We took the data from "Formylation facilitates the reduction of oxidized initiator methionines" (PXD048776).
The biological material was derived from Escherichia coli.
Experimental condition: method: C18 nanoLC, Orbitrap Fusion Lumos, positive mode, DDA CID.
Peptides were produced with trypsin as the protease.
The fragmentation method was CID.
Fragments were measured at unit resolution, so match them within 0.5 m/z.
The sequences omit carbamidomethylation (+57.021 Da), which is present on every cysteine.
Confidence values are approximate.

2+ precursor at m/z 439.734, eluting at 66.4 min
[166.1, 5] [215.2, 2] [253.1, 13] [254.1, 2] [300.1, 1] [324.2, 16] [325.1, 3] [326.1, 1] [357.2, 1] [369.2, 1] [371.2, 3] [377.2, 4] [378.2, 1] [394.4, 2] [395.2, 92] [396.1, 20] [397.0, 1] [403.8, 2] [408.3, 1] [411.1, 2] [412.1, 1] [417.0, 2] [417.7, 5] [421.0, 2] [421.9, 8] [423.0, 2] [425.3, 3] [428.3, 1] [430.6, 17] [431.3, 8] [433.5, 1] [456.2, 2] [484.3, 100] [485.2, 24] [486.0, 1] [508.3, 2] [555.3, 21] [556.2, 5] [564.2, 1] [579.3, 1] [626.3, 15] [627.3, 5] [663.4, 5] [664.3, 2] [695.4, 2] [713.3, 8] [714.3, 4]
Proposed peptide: VAEAIAASF (confidence 0.99)
Explained intensity: 84%
Cleavages seen: 5 of 8
Source protein: Superoxide dismutase [Fe] (sodB, P0AGD5)
Position in protein: 93-101
Observed mass: 877.453 Da
Peptide ends: one end was not made by the enzyme
Peak identities: 484.3 is b5; 395.2 is y4; 485.2 is b5 iso1; 555.3 is b6; 396.1 is y4 iso1; 430.6 is parent-H2O^2; 324.2 is y3; 626.3 is b7; 253.1 is y2; 713.3 is b8; 166.1 is y1; 556.2 is b6 iso1; 627.3 is b7 iso1; 377.2 is y4-H2O; 714.3 is b8 iso1; 371.2 is b4; 508.3 is y5; 378.2 is y4-H2O iso1